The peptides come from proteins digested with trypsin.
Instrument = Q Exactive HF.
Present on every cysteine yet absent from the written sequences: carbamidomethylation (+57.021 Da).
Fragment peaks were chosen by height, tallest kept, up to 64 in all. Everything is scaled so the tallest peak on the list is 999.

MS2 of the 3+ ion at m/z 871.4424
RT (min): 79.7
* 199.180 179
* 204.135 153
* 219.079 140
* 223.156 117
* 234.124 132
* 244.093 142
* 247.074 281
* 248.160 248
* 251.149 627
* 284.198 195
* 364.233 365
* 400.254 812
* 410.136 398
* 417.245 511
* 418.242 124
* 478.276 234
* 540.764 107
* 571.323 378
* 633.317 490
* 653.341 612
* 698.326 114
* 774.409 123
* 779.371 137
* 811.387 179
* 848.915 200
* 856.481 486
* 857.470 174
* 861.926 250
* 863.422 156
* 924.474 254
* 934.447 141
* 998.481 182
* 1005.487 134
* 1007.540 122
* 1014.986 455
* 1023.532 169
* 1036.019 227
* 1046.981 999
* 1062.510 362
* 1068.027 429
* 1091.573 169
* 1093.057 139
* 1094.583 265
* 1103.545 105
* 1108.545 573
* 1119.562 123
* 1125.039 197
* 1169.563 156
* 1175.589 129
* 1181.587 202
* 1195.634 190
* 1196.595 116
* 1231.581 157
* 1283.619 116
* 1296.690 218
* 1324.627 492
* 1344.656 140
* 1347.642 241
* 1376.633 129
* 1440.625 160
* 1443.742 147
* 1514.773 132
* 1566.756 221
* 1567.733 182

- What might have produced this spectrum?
  IHINPGM[+15.9949]FTAAFTTAVIYREDTK
Estimated confidence: secure, 99%

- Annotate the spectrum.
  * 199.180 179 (?)
* 204.135 153 (?)
* 219.079 140 (?)
* 223.156 117 (a2)
* 234.124 132 (?)
* 244.093 142 (?)
* 247.074 281 (?)
* 248.160 248 (y2)
* 251.149 627 (b2)
* 284.198 195 (int. AVI)
* 364.233 365 (b3)
* 400.254 812 (?)
* 410.136 398 (?)
* 417.245 511 (?)
* 418.242 124 (?)
* 478.276 234 (b4)
* 540.764 107 (b10-H2O++)
* 571.323 378 (?)
* 633.317 490 (?)
* 653.341 612 (?)
* 698.326 114 (?)
* 774.409 123 (?)
* 779.371 137 (?)
* 811.387 179 (y6)
* 848.915 200 (?)
* 856.481 486 (?)
* 857.470 174 (?)
* 861.926 250 (?)
* 863.422 156 (?)
* 924.474 254 (y7)
* 934.447 141 (?)
* 998.481 182 (?)
* 1005.487 134 (?)
* 1007.540 122 (?)
* 1014.986 455 (?)
* 1023.532 169 (y8)
* 1036.019 227 (y19-CH4SO++)
* 1046.981 999 (?)
* 1062.510 362 (?)
* 1068.027 429 (y19++)
* 1091.573 169 (?)
* 1093.057 139 (?)
* 1094.583 265 (y9)
* 1103.545 105 (?)
* 1108.545 573 (?)
* 1119.562 123 (?)
* 1125.039 197 (y20++)
* 1169.563 156 (b11)
* 1175.589 129 (?)
* 1181.587 202 (y21++)
* 1195.634 190 (y10)
* 1196.595 116 (?)
* 1231.581 157 (?)
* 1283.619 116 (?)
* 1296.690 218 (y11)
* 1324.627 492 (?)
* 1344.656 140 (?)
* 1347.642 241 (?)
* 1376.633 129 (?)
* 1440.625 160 (?)
* 1443.742 147 (y12)
* 1514.773 132 (y13)
* 1566.756 221 (?)
* 1567.733 182 (?)

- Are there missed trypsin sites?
  1, located after R19.